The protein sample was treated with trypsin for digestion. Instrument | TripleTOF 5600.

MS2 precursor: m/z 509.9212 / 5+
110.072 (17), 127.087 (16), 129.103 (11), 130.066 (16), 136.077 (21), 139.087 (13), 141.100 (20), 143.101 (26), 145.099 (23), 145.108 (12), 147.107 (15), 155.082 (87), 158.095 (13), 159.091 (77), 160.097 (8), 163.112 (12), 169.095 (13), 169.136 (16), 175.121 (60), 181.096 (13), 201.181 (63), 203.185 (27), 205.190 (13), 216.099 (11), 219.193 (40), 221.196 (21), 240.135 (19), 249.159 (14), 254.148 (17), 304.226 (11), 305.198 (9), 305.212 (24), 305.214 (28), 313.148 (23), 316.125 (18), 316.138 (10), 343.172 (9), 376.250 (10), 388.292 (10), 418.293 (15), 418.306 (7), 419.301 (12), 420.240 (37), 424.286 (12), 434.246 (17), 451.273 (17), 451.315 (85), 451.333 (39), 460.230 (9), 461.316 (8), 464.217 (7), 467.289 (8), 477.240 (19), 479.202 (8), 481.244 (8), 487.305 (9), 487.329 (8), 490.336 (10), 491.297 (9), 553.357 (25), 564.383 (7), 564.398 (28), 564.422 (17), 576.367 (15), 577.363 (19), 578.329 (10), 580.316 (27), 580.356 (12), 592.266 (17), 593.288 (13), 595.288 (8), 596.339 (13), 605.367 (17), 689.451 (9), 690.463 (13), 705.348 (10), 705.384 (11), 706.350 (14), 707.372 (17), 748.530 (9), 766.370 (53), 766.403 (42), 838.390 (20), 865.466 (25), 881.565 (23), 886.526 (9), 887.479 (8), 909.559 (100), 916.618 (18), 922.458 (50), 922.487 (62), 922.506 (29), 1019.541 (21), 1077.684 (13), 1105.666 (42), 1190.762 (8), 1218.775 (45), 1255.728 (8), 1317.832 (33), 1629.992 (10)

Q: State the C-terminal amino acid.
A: Lysine, i.e. K.

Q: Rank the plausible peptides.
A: [iTRAQ8plex]-N[Deamidated]GK[iTRAQ8plex]PVLVPTNPAALLK[iTRAQ8plex]
Estimated confidence: 0.99
Next best: none found

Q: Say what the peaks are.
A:
240.135	internal-PAA
305.212	tag ion
313.148	internal-PTN
420.240	b1
451.315	y1
460.230	b2-NH3
564.398	y2
748.530	y4
881.565	a3
909.559	b3
916.618	y6
1077.684	a5
1105.666	b5
1218.775	b6
1317.832	b7
1629.992	b10

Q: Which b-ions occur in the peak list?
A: b1, b3, b5, b6, b7 and b10.

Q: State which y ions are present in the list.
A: y1, y2, y4 and y6.

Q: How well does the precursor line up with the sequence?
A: Error -2.9 ppm vs. calculated m/z 509.9227.

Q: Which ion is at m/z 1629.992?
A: mz=1629.992; ion=b10; description=the first 10 residues (NGKPVLVPTN), charge 1+